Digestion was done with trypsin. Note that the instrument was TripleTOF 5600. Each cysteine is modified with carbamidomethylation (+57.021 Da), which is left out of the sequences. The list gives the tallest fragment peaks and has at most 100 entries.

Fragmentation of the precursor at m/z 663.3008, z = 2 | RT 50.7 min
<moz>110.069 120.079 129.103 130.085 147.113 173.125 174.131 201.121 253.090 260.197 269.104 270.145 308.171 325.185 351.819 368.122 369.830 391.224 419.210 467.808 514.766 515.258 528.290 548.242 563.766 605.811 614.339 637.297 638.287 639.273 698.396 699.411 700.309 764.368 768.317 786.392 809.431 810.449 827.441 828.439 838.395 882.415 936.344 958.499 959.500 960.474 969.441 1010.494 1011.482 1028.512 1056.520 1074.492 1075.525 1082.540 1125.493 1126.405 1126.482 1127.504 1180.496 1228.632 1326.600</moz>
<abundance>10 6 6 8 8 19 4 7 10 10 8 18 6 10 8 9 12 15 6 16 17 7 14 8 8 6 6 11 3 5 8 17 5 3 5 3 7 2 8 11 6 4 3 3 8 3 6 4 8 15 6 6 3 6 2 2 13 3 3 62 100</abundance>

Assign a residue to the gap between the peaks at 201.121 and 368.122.
A residue mass of 166.998, that of serine (S) with phosphorylation, matches the observed gap of 167.001.

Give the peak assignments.
147.113 [y1] | 260.197 [y2] | 528.290 [y4] | 698.396 [y6] | 827.441 [y7] | 958.499 [y8] | 1125.493 [y9] | 201.121 [b2] | 368.122 [b3] | 129.103 [y1-H2O] | 130.085 [y1-NH3] | 809.431 [y7-H2O] | 270.145 [b3-H3PO4] | 173.125 [a2] | 308.171 [internal GLH] | 110.069 [immonium H]

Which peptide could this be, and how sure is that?
1. SIS[Phospho]MEGLHMLK | probable
2. S[Phospho]ISMEGLHMLK | unlikely